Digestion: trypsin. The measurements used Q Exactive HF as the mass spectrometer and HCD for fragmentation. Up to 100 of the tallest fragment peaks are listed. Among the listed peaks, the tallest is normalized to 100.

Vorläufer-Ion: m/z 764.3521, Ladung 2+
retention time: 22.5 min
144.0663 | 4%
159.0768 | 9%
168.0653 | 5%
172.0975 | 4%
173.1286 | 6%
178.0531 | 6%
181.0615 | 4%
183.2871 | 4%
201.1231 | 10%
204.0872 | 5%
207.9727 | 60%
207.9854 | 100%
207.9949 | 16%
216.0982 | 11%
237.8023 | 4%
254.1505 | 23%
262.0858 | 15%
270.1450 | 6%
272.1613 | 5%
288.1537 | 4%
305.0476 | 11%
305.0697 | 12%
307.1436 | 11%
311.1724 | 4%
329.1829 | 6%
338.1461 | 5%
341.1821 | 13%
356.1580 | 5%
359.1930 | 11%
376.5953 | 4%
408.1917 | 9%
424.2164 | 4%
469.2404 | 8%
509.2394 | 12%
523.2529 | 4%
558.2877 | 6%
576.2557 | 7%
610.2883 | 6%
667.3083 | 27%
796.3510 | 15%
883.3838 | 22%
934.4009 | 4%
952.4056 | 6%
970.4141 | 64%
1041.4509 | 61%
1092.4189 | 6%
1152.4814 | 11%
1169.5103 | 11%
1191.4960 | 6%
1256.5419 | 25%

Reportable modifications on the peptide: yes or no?
Yes, it is modified: carbamidomethylation on C14.

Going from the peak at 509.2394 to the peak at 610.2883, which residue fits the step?
The spacing of 101.0489 matches threonine (T), whose residue mass is 101.0477.

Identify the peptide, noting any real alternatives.
ASLSQASSEGTTTC(cam)K
Certainty: 0.99

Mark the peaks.
970.4141 is y9, 1041.4509 is y10, 667.3083 is y6, 1256.5419 is y12, 254.1505 is b3-H2O, 883.3838 is y8, 796.3510 is y7, 262.0858 is internal-TC(cam), 341.1821 is b4-H2O, 509.2394 is y4, 1169.5103 is y11, 359.1930 is b4, 307.1436 is y2, 216.0982 is internal-SQ, 1152.4814 is y11-NH3, 201.1231 is internal-SL, 159.0768 is b2, 408.1917 is y3, 469.2404 is b5-H2O, 576.2557 is y11-H2O++, 952.4056 is y9-H2O, 610.2883 is y5, 558.2877 is b6, 270.1450 is internal-SLS-H2O, 329.1829 is internal-LSQ, 173.1286 is internal-SL-CO, 272.1613 is b3, 311.1724 is internal-LSQ-H2O, 288.1537 is internal-SLS